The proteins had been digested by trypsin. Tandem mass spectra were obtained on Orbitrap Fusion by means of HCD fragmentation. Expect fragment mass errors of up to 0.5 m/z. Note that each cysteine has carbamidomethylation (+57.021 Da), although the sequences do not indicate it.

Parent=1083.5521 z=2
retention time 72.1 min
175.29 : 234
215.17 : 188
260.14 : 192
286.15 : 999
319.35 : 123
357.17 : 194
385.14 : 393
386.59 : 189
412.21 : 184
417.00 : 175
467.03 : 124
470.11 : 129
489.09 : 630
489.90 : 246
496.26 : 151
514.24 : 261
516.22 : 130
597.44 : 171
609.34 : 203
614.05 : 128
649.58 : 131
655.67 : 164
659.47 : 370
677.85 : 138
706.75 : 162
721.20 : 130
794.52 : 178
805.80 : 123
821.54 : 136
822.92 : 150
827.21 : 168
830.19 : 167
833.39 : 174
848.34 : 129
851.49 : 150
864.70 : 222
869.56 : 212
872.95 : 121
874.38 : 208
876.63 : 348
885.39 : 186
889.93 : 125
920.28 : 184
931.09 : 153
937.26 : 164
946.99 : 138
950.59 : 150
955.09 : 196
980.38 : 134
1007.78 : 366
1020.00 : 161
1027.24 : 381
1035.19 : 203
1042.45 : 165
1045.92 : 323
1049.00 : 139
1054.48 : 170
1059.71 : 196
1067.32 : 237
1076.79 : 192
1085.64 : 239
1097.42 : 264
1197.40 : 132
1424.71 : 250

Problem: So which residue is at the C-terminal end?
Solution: Arginine (R).

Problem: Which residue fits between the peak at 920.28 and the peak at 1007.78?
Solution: Measured gap 87.50 versus residue mass 87.03: a match to serine (S).

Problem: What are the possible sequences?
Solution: TLAVMQVSGGSQSFNAVNSLR
ID confidence: secure
Close rivals: none close

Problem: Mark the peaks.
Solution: 175.29 -> y1 | 215.17 -> b2 | 286.15 -> b3 | 357.17 -> y3-H2O or a4 | 385.14 -> b4 | 489.09 -> y4 | 489.90 -> y4 isotope | 516.22 -> b5 | 659.47 -> y6 | 869.56 -> b9-H2O | 920.28 -> y8 | 1007.78 -> y9

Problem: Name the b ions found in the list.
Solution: b2, b3, b4 and b5.

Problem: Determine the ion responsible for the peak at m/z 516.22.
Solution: The ion b5 gives the peak at m/z 516.22; it corresponds to the first 5 residues (TLAVM), charge 1+.